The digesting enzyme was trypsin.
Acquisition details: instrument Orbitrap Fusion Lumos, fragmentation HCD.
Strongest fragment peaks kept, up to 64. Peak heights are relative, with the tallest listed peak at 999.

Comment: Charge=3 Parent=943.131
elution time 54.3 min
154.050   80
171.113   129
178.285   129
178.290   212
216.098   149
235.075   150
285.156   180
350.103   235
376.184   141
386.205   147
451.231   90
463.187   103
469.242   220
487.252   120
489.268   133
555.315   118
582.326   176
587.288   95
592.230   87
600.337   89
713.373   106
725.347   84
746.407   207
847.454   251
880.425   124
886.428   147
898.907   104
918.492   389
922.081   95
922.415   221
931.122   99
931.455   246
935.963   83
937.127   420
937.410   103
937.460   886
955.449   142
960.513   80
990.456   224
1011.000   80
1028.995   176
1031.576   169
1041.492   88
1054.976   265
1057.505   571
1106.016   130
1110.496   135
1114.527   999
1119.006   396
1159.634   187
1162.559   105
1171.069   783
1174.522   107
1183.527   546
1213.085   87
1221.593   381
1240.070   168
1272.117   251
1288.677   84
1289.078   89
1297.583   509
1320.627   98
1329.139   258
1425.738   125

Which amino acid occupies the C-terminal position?
That is lysine (K).

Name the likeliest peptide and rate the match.
- AVNTTLNGGEQWMHEGAIATGTVINDK, probability 99%

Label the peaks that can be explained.
171.113 = b2; 216.098 = int(NT); 285.156 = b3; 376.184 = y3; 386.205 = b4; 451.231 = y9-NH3 2+; 469.242 = b5-H2O; 487.252 = b5; 489.268 = y4; 582.326 = b6-H2O; 600.337 = b6; 713.373 = y14 2+; 746.407 = y7; 847.454 = y8; 886.428 = y25 3+; 898.907 = b17 2+; 918.492 = y9; 935.963 = y17 2+; 937.127 = precursor-H2O 3+; 937.460 = precursor-NH3 3+; 955.449 = b18 2+; 1028.995 = y19 2+; 1031.576 = y10; 1041.492 = b20 2+; 1057.505 = y20 2+; 1106.016 = y21-NH3 2+; 1114.527 = y21 2+; 1159.634 = y12; 1162.559 = y22-NH3 2+; 1171.069 = y22 2+; 1213.085 = y23-NH3 2+; 1221.593 = y23 2+; 1272.117 = y24 2+; 1288.677 = y13; 1320.627 = y25-NH3 2+; 1329.139 = y25 2+; 1425.738 = y14
Probable co-eluting peptide: SM(ox)DLEQEC(cam)EQLREELNETNSETK (3+), giving 235.075 = b2; 350.103 = b3; 463.187 = b4; 592.230 = b5; 922.415 = y8